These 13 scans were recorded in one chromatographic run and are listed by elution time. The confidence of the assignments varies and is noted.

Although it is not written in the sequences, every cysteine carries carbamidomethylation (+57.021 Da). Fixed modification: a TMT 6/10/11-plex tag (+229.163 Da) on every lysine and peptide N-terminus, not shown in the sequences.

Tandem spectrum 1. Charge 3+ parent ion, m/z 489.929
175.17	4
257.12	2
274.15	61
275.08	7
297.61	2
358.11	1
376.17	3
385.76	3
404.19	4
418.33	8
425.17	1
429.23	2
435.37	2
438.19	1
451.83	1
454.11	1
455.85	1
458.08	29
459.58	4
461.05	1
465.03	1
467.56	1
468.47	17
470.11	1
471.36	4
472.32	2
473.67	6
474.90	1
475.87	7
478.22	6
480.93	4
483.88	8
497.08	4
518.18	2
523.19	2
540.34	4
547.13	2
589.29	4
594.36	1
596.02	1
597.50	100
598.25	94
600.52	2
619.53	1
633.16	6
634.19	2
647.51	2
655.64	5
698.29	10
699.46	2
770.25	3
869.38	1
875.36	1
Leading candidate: QIQVHDEDVR
Confidence: near certain, 99%
Runners-up: none in contention
Peak annotations: 597.50 = b8 2+, 274.15 = y2, 698.29 = b4, 483.88 = parent-H2O 3+, 418.33 = b5 2+, 475.87 = b6 2+, 633.16 = y5, 540.34 = b7 2+, 471.36 = b2, 175.17 = y1, 385.76 = y6 2+, 770.25 = y6, 257.12 = y2-NH3, 647.51 = b9 2+, 699.46 = b4 isotope, 634.19 = y5 isotope

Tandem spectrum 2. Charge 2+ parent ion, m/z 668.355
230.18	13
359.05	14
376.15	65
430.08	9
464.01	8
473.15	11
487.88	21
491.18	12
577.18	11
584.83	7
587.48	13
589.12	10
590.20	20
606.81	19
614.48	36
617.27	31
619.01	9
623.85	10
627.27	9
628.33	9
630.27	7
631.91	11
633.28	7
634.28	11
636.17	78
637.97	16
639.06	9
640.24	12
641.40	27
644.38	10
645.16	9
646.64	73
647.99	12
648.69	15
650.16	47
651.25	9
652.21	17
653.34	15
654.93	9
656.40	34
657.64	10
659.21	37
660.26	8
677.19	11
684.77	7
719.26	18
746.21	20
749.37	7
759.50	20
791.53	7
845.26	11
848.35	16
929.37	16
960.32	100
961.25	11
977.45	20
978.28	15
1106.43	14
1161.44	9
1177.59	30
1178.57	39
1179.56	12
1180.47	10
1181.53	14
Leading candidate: EEEEVDK
Confidence: near certain, 99%
Runners-up: none in contention
Peak annotations: 960.32 = b6, 376.15 = y1, 659.21 = parent-H2O 2+, 617.27 = b3, 746.21 = b4, 590.20 = y3, 977.45 = y6, 719.26 = y4, 848.35 = y5, 978.28 = y6 isotope, 359.05 = b1, 491.18 = y2, 961.25 = b6 isotope, 845.26 = b5, 473.15 = y2-H2O, 589.12 = a3

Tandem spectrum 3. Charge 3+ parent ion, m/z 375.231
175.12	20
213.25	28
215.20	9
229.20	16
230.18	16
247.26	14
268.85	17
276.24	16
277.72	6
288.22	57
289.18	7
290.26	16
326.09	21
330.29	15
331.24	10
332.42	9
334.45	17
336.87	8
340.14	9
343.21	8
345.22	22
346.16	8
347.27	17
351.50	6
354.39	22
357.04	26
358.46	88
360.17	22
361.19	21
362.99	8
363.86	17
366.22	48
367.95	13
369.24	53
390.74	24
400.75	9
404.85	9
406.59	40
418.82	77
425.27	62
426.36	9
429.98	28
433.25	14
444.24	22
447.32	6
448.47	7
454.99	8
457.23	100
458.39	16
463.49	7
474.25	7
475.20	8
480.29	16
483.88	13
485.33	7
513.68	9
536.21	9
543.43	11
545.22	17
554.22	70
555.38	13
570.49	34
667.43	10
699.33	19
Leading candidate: QVLEHIR
Confidence: very likely, 90%
Runners-up: QVLEHLR, long shot, 10%
Leucine and isoleucine cannot be told apart here.
Peak annotations for the leading candidate: 457.23 = b2, 358.46 = b1, 418.82 = b5 2+, 554.22 = y4, 425.27 = y3, 288.22 = y2, 369.24 = parent-H2O 3+, 570.49 = b3, 175.12 = y1, 699.33 = b4, 334.45 = y5 2+, 458.39 = b2 isotope, 330.29 = a1, 555.38 = y4 isotope, 667.43 = y5, 426.36 = y3 isotope, 475.20 = b6 2+, 277.72 = y4 2+

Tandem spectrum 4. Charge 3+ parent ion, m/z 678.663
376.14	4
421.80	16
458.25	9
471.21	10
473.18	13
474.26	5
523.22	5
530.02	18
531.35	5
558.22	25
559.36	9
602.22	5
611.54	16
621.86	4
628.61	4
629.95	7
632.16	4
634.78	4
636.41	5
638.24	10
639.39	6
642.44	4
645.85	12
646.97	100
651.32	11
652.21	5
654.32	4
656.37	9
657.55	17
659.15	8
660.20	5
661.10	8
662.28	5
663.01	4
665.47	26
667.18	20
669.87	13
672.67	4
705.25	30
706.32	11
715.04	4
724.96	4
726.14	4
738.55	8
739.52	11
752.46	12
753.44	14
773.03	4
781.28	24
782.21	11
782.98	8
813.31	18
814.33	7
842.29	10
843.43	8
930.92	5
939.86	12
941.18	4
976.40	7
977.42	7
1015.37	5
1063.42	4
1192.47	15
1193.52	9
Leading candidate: EVPEEYSEHFSPQAR
Confidence: near certain, 99%
Runners-up: none in contention
Peak annotations: 705.25 = y6, 665.47 = b9 2+, 558.22 = y5, 813.31 = b5, 530.02 = y9 2+, 611.54 = y10 2+, 421.80 = y7 2+, 1192.47 = b8, 706.32 = y6 isotope, 842.29 = y7, 471.21 = y4, 1193.52 = b8 isotope, 656.37 = b9-H2O 2+ or a4, 458.25 = b2, 559.36 = y5 isotope, 814.33 = b5 isotope, 976.40 = b6, 602.22 = y10-H2O 2+, 523.22 = b7-H2O 2+, 1063.42 = b7

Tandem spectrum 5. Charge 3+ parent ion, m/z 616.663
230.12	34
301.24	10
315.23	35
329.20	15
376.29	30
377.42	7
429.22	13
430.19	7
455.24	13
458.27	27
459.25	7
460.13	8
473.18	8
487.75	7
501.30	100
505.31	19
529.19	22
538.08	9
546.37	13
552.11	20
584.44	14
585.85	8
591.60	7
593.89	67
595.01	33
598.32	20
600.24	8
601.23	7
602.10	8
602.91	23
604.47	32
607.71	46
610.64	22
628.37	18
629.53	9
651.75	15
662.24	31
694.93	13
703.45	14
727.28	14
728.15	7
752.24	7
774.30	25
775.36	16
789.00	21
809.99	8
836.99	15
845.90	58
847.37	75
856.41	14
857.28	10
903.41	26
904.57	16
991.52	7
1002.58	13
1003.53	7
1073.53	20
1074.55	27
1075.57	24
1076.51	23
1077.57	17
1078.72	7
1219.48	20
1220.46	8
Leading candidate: DDSDLSELDKPR
Confidence: near certain, 99%
Runners-up: none in contention
Peak annotations: 593.89 = y8 2+, 315.23 = y3 2+, 662.24 = b4, 529.19 = b3-H2O, 789.00 = b10 2+, 1219.48 = b9, 1073.53 = y7, 651.75 = y9 2+, 727.28 = y4-NH3, 694.93 = y10 2+, 1220.46 = b9 isotope, 460.13 = b2, 728.15 = y4-NH3 isotope, 752.24 = y11 2+, 991.52 = b7

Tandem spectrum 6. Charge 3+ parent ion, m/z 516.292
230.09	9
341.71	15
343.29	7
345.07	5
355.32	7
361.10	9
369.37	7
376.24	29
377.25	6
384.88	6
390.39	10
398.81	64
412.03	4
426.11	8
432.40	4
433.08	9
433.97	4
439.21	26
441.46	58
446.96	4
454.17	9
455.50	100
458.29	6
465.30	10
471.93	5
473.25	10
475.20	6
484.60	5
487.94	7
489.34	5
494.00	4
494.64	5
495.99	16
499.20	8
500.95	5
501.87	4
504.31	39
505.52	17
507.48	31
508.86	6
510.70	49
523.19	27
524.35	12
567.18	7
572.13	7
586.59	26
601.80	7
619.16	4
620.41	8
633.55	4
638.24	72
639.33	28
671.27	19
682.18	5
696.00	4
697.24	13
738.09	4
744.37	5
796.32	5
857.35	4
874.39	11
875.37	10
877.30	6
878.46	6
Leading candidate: SHLDNIDFK
Confidence: near certain, 99%
Runners-up: none in contention
Peak annotations: 455.50 = b6 2+, 638.24 = y3, 398.81 = b5 2+, 376.24 = y1 or y4 2+, 639.33 = y3 isotope, 523.19 = y2, 586.59 = b8 2+, 341.71 = b4 2+, 524.35 = y2 isotope, 454.17 = b2, 433.08 = y5 2+, 426.11 = a2, 567.18 = b3, 682.18 = b4, 796.32 = b5

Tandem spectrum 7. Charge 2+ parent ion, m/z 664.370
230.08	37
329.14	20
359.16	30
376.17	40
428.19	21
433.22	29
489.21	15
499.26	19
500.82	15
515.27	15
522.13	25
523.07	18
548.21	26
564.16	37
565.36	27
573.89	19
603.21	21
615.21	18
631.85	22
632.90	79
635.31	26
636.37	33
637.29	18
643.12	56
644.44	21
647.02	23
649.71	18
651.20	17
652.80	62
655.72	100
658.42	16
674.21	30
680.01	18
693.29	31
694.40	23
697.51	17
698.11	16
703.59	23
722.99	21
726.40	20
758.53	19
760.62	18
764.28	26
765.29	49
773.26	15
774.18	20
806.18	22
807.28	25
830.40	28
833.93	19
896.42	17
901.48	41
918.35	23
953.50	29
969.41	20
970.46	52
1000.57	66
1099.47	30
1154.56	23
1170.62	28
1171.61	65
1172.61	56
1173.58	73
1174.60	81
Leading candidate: EYLEMGK
Confidence: very likely, 90%
Runners-up: none in contention
Peak annotations: 655.72 = parent-H2O 2+, 376.17 = y1, 564.16 = y3, 693.29 = y4, 359.16 = b1, 433.22 = y2, 635.31 = b3, 764.28 = b4, 522.13 = b2, 969.41 = y6

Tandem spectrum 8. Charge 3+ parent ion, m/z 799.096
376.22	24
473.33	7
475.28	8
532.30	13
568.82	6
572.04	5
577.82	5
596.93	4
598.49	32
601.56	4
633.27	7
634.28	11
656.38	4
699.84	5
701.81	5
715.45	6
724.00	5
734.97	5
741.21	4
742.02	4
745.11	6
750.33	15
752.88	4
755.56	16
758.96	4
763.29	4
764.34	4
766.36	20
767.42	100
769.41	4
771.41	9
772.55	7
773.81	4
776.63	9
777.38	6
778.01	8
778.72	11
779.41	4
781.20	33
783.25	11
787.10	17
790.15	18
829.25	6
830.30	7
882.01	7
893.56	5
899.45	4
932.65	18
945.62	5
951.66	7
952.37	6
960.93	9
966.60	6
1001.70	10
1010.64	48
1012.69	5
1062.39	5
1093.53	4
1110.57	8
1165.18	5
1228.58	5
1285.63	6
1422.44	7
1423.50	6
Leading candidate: GTPIPDSSTSLGSGEFTGVK
Confidence: very likely, 90%
Runners-up: none in contention
Peak annotations: 1010.64 = b19 2+, 598.49 = b4, 376.22 = y1, 932.65 = b17 2+, 750.33 = y13 2+, 532.30 = y3, 634.28 = b11-H2O 2+, 1001.70 = b19-H2O 2+, 960.93 = b18 2+, 475.28 = y2, 1110.57 = y9, 882.01 = b16 2+, 633.27 = y4, 1285.63 = b11, 715.45 = b13 2+, 577.82 = b10-H2O 2+, 899.45 = y16 2+, 1093.53 = y9-NH3

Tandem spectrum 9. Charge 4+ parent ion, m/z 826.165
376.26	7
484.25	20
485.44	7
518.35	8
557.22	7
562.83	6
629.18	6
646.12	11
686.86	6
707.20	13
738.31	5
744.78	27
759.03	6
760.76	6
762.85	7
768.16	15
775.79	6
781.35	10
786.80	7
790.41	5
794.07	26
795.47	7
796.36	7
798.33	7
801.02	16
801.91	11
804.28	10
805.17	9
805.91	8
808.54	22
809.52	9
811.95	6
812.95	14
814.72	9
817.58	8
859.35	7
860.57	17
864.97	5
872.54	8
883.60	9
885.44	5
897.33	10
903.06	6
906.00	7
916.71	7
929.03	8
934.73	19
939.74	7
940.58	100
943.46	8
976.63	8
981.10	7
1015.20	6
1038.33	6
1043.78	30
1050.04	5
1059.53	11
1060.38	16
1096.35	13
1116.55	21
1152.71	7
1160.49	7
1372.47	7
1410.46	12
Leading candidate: VPIVENSECDM(ox)QYHLGLSTGDNIPIVR
Confidence: toss-up, 60%
Runners-up: none in contention
Peak annotations: 940.58 = a7, 808.54 = y7-H2O, 484.25 = y4, 1059.53 = b16 2+, 883.60 = y8, 809.52 = y7-H2O isotope, 485.44 = y4 isotope, 906.00 = b13 2+, 1372.47 = b10

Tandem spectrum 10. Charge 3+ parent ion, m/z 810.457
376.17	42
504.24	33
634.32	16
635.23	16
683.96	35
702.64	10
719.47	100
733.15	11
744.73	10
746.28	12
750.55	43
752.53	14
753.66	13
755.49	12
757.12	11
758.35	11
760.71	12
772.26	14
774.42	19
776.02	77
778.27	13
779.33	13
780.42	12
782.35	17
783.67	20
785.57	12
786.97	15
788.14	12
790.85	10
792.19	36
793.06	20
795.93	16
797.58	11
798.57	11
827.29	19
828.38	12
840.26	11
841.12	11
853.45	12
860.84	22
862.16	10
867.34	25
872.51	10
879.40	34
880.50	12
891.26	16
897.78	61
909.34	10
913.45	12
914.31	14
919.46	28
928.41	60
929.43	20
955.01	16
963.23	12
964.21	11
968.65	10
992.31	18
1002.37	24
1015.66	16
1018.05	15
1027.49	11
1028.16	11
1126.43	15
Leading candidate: EEIILTPIEVAIEDMQK
Confidence: near certain, 99%
Runners-up: none in contention
Peak annotations: 719.47 = b11 2+, 776.02 = b12 2+, 897.78 = b14 2+, 928.41 = b6, 376.17 = y1, 683.96 = b10 2+, 879.40 = y5, 504.24 = y2, 929.43 = b6 isotope, 827.29 = b5, 992.31 = y6, 635.23 = y3, 634.32 = b9 2+, 828.38 = b5 isotope, 880.50 = y5 isotope

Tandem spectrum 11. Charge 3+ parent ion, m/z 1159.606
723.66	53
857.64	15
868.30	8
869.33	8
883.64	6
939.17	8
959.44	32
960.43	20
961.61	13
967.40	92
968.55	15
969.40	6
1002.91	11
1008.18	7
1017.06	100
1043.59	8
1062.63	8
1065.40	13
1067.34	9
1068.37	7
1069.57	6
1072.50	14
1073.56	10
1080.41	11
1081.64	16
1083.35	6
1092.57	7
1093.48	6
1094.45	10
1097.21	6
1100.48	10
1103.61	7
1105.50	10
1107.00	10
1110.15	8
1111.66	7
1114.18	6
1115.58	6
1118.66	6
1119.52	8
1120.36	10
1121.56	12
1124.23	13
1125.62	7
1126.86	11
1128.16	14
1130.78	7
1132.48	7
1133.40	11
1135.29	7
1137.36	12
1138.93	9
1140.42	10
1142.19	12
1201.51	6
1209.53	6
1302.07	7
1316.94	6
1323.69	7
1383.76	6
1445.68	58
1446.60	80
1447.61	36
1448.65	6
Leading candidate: DNNPVVVLENELM(ox)YGVPFELPAEAQSK
Confidence: very likely, 90%
Runners-up: none in contention
Peak annotations: 967.40 = b7, 1445.68 = y11, 959.44 = y7, 960.43 = y7 isotope, 968.55 = b7 isotope, 1072.50 = y8, 1065.40 = b17 2+, 1080.41 = b8, 1073.56 = y8 isotope, 1138.93 = b18 2+, 868.30 = b6, 1323.69 = b10, 1201.51 = y9, 1209.53 = b9

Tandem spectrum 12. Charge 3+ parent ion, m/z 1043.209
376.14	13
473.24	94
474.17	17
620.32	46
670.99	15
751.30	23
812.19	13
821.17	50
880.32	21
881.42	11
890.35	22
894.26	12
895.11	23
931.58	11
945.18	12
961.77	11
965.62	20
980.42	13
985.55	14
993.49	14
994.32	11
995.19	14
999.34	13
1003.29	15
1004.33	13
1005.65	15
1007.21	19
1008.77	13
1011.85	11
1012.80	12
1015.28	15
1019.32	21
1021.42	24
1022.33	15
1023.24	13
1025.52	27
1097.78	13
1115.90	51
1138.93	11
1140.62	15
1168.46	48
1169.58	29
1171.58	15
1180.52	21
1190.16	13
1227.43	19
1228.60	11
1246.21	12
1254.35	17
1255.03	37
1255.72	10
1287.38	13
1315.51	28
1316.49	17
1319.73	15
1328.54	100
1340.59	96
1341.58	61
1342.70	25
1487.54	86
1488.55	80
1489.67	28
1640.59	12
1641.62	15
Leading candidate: GIYTSDVFDIFPGTYQTLEMFPK
Confidence: near certain, 99%
Runners-up: none in contention
Peak annotations: 1328.54 = b21 2+, 1340.59 = b10, 473.24 = y2, 1487.54 = b11, 1488.55 = b11 isotope, 1341.58 = b10 isotope, 821.17 = b13 2+ or y12 2+, 620.32 = y3, 1255.03 = b20 2+, 751.30 = y4 or b5, 880.32 = y5, 1227.43 = b9, 474.17 = y2 isotope, 1641.62 = b13, 993.49 = y6, 376.14 = y1, 894.26 = y13 2+, 881.42 = y5 isotope, 1228.60 = b9 isotope

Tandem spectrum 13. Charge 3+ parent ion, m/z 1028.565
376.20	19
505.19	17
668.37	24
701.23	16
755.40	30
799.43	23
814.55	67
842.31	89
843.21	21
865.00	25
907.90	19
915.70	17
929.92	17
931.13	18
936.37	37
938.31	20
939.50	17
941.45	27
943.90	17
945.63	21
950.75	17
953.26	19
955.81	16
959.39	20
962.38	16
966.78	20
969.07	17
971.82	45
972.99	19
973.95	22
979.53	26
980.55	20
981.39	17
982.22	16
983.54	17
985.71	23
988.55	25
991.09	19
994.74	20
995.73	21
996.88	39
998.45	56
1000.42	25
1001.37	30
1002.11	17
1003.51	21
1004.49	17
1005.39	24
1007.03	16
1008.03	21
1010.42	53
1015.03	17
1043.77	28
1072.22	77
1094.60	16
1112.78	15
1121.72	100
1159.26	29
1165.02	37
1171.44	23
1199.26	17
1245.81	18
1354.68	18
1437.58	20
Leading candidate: ITGSILPFLDESLLEDLGVSSYEK
Confidence: very likely, 90%
Runners-up: none in contention
Peak annotations: 1121.72 = b19 2+, 842.31 = y5, 1072.22 = b18 2+, 814.55 = b6, 998.45 = y7, 1165.02 = b20 2+, 755.40 = y4, 1043.77 = b17 2+, 941.45 = y6, 865.00 = b14 2+, 668.37 = y3, 799.43 = b13-H2O 2+, 843.21 = y5 isotope, 376.20 = y1, 1354.68 = b23 2+, 505.19 = y2, 1112.78 = b19-H2O 2+

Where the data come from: Taxonomy: Sus scrofa domesticus. Proteins were digested with trypsin. For these measurements the instrument was Orbitrap Fusion Lumos and fragmentation was done by CID. Expect fragment mass errors of up to 0.5 m/z.